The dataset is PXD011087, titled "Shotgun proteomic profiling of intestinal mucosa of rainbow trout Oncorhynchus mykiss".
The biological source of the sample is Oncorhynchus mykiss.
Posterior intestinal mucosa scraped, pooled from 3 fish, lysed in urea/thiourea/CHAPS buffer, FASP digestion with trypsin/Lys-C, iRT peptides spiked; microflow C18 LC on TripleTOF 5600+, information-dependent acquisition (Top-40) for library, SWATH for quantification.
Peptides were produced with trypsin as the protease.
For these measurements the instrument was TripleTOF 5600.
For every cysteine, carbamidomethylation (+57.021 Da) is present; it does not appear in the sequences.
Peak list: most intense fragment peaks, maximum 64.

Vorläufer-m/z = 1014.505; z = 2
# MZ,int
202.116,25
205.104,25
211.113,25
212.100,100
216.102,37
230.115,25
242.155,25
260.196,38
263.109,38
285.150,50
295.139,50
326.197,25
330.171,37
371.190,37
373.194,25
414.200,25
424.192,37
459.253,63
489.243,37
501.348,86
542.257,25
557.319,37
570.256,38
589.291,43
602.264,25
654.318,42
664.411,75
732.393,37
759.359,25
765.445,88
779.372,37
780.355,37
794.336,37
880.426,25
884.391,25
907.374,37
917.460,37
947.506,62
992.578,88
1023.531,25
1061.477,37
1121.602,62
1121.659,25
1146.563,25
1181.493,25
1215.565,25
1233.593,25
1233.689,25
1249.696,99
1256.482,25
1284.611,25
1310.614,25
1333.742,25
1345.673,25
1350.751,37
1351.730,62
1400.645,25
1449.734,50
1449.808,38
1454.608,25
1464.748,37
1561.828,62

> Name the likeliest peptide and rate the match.
GFFDPNTQENLTYLQLK
Estimated confidence: 0.99
Other contenders: none found

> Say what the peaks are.
260.196 (y2), 501.348 (y4), 570.256 (int. PNTQE), 664.411 (y5), 765.445 (y6), 992.578 (y8), 1121.602 (y9), 1249.696 (y10), 1350.751 (y11), 1464.748 (y12), 1561.828 (y13)

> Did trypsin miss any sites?
There are none.